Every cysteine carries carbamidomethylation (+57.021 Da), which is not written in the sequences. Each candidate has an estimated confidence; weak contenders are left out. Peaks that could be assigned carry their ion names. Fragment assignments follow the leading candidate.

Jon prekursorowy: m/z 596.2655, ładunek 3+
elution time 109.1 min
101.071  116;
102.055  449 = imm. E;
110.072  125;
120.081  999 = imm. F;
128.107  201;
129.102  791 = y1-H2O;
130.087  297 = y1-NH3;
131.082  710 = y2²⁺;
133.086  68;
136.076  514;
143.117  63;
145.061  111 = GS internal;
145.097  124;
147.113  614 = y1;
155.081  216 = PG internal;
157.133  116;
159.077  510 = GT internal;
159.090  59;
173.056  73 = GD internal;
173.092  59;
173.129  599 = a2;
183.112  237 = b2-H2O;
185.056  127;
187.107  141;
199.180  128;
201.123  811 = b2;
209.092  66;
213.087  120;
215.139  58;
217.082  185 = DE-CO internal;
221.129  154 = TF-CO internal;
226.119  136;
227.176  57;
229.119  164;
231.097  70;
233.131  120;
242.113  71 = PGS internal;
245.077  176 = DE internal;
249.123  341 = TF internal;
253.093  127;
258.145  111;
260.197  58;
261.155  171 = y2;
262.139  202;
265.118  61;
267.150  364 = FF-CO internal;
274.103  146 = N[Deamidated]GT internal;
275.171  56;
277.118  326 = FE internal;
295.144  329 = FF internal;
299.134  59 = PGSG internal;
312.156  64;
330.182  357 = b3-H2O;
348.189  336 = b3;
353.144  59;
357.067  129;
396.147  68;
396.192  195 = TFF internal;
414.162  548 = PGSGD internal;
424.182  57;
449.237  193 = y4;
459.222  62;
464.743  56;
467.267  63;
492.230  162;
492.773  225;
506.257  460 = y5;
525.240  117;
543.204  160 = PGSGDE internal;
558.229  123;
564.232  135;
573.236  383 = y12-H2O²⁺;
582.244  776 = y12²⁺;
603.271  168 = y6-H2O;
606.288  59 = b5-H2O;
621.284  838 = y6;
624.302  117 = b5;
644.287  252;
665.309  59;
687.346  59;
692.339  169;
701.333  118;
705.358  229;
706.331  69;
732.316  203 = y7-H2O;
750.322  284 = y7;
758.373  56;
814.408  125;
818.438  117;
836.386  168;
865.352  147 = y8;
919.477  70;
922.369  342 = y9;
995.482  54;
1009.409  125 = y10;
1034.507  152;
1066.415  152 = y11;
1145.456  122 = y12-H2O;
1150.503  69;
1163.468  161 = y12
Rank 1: VTFFEPGSGDEN[Deamidated]GTSNK
P(correct): 0.99
Modified residues: deamidation on N12
Molecular formula: C76H111N19O31
Theoretical neutral mass: 1785.7693 Da
Mass error: +3.0 ppm
Explained intensity: 70%
Taxon: Homo sapiens
Measured neutral mass: 1785.775 Da

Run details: The sample was prepared from Homo sapiens. The sample: material: colorectal tissue, microdissected cells (FFPE); clinical group: cancer. Enzymatic digestion was performed using trypsin. Fragmentation method: HCD.